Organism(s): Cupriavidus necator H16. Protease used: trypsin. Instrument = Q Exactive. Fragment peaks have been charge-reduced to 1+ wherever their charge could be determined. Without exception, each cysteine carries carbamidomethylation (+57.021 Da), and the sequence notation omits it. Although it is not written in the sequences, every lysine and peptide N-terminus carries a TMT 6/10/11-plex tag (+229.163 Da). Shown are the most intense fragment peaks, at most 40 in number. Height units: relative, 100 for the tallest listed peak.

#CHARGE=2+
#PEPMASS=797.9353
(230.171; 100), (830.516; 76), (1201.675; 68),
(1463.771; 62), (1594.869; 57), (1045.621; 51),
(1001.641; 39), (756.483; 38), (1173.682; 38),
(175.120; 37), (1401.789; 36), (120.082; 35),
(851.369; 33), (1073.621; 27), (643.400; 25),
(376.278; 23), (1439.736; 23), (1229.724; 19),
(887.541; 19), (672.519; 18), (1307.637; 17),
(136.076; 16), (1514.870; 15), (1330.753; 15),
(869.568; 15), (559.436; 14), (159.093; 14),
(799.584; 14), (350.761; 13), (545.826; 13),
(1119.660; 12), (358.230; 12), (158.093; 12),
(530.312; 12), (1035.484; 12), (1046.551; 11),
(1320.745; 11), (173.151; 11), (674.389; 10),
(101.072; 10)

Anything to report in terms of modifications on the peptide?
The answer is no.

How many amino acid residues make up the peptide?
The peptide is 9 residues long.

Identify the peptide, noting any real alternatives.
QKDGWQFDL [98%]

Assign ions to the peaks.
358.230 (b1+) | 830.516 (b3+) | 887.541 (b4+) | 1073.621 (b5+) | 1201.675 (b6+) | 1463.771 (b8+) | 1045.621 (a5+) | 1173.682 (a6+) | 1594.869 (parent+) | 530.312 (int. KDG) | 101.072 (imm. Q) | 120.082 (imm. F) | 159.093 (imm. W) | 230.171 (cleaved tag)

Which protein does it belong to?
DUF2950 domain-containing protein (H16_B2075, Q0JZG7), residues 122 to 130.

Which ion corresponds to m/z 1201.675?
The peak at m/z 1201.675 is assigned to b6+, which represents the first 6 residues (QKDGWQ), charge 1+.